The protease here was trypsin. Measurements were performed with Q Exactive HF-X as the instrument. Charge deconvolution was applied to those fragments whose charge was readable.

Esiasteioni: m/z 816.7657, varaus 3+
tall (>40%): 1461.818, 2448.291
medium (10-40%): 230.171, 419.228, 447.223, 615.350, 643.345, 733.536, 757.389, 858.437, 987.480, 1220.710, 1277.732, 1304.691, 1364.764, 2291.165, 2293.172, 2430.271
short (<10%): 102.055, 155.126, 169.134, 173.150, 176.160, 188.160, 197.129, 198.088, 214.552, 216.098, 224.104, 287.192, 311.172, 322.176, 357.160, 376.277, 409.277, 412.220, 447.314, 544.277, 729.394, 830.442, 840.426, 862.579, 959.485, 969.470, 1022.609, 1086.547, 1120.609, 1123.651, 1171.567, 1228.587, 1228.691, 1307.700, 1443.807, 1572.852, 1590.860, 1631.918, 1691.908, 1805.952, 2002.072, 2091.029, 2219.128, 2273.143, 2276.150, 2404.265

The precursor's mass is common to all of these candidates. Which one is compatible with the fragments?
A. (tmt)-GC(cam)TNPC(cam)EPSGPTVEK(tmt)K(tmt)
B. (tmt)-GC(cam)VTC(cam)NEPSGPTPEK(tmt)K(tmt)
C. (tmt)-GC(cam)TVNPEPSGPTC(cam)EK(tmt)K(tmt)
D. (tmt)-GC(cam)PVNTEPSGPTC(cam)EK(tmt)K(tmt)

D
b and y ions matched to peaks: 6 for A, 6 for B, 17 for C and 22 for D.

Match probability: 0.99
Fragment matches: 102.055 -> E immonium; 169.134 -> int. PV-CO; 197.129 -> int. PV; 198.088 -> int. NT-H2O; 216.098 -> int. NT; 230.171 -> cleaved tag; 287.192 -> b1; 311.172 -> int. PVN; 357.160 -> int. C(cam)PV; 376.277 -> y1; 412.220 -> int. PVNT; 419.228 -> a2; 447.223 -> b2; 544.277 -> b3; 615.350 -> a4; 643.345 -> b4; 729.394 -> a5; 733.536 -> y2; 757.389 -> b5; 830.442 -> a6; 840.426 -> b6-H2O; 858.437 -> b6; 862.579 -> y3; 959.485 -> a7; 969.470 -> b7-H2O; 987.480 -> b7; 1022.609 -> y4; 1123.651 -> y5; 1171.567 -> b9; 1220.710 -> y6; 1228.587 -> b10; 1277.732 -> y7; 1364.764 -> y8; 1443.807 -> y9-H2O; 1461.818 -> y9; 1572.852 -> y10-H2O; 1590.860 -> y10; 1691.908 -> y11; 1805.952 -> y12; 2002.072 -> y14; 2448.291 -> prec